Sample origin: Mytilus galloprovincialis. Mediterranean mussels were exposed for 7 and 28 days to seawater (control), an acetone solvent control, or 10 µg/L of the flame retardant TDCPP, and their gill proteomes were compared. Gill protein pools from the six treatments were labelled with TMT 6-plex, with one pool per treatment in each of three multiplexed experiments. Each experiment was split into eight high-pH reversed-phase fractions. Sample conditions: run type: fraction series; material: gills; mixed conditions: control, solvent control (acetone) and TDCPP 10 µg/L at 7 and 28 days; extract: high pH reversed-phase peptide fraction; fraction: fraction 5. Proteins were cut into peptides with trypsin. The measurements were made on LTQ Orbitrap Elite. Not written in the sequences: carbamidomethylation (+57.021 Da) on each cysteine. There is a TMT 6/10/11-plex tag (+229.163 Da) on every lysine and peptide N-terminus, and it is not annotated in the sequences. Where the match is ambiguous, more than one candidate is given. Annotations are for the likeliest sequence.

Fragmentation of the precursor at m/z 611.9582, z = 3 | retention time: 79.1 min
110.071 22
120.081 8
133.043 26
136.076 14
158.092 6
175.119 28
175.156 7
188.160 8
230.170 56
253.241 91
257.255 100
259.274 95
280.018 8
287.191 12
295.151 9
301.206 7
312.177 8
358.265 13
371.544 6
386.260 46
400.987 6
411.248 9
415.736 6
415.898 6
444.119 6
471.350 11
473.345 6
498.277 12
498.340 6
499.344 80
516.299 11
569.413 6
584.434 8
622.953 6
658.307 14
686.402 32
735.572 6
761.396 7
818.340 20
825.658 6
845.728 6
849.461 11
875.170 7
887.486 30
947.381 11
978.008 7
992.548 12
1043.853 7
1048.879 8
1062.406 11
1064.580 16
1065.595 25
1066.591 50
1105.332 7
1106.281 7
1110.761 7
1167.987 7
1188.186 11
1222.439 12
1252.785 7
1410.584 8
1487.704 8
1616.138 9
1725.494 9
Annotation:
175.119,y1
312.177,y2
411.248,y3
498.277,y4
658.307,y5
818.340,y6
947.381,y7
1062.406,y8
1222.439,y9
287.191,b1
386.260,b2
499.344,b3
887.486,b6
158.092,y1-17
295.151,y2-17
358.265,a2
471.350,a3
110.071,imm(H)
133.043,imm(C(cam))
230.170,cleaved tag
Peptide call: GVLICDECCSVHR
Assignment confidence: 0.99
Modified residues: only the fixed ones | Formula: C71[13C]4H125N22[15N]O24S3 | Explained intensity: 39% | Cleavages seen: 12 of 12 | Precursor neutral mass: 1832.853 Da | Residues the ladder does not order: none